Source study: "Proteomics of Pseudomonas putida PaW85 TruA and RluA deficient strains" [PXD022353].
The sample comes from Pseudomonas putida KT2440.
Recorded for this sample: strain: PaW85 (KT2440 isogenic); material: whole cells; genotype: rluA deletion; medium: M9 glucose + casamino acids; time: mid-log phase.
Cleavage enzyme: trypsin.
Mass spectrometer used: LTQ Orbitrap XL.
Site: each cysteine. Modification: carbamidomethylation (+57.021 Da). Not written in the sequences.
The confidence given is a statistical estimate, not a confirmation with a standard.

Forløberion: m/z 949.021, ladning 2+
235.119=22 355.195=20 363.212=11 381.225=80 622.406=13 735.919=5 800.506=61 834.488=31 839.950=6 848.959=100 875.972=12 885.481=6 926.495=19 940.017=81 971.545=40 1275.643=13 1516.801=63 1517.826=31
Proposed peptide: VTPEKQKDHPDLKPHK
Estimated probability: 90%
Elemental formula: C84H137N25O25 | Monoisotopic mass: 1896.0217 Da | Share of listed intensity explained: 79% | Bond coverage: 7 of 15 | Precursor neutral mass: 1896.027 Da
Identified fragments:
235.119,internal HP
381.225,y3
622.406,y5
735.919,y12 2+
834.488,y7
839.950,y14-H2O 2+
848.959,y14 2+
875.972,b15 2+
926.495,b8
940.017,precursor-H2O 2+
971.545,y8
1275.643,b11
1516.801,b13